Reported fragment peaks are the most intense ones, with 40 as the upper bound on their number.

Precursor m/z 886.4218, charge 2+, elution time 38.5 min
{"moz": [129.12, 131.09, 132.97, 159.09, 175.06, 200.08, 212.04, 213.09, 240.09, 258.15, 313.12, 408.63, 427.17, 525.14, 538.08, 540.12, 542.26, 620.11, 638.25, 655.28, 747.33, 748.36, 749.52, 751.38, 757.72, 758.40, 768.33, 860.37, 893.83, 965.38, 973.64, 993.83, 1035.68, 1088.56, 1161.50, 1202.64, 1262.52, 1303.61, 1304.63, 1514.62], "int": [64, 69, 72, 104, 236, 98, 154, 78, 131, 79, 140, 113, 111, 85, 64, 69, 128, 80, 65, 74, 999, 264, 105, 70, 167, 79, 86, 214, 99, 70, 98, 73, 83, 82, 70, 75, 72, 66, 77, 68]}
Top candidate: SAVPNTNDIIPEC[Carbamidomethyl]ADR (prob. 0.99)
Error: +4.7 ppm
Explained intensity: 56%
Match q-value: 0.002
Observed mass: 1770.829 Da
Residues whose order the peaks leave open: S1-A2, P4-N5, P11-D15
Ions assigned: [(131.09, "a2"), (159.09, "b2"), (175.06, "y1"), (240.09, "b3-H2O"), (258.15, "b3"), (542.26, "a6"), (747.33, "y6"), (748.36, "y6 isotope"), (757.72, "y13²⁺"), (860.37, "y7"), (973.64, "y8"), (1088.56, "y9"), (1202.64, "y10"), (1303.61, "y11"), (1514.62, "y13")]

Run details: The sample material stems from Sus scrofa domesticus. Recorded for this sample: strain: Yorkshire; material: seminal plasma extracellular vesicles; extract: ultracentrifugation-isolated vesicles, urea lysis, FASP trypsin digest. The digestion used trypsin. MS/MS on Orbitrap Fusion, fragmentation by HCD. Low-resolution MS/MS; allow 0.5 m/z on fragment masses.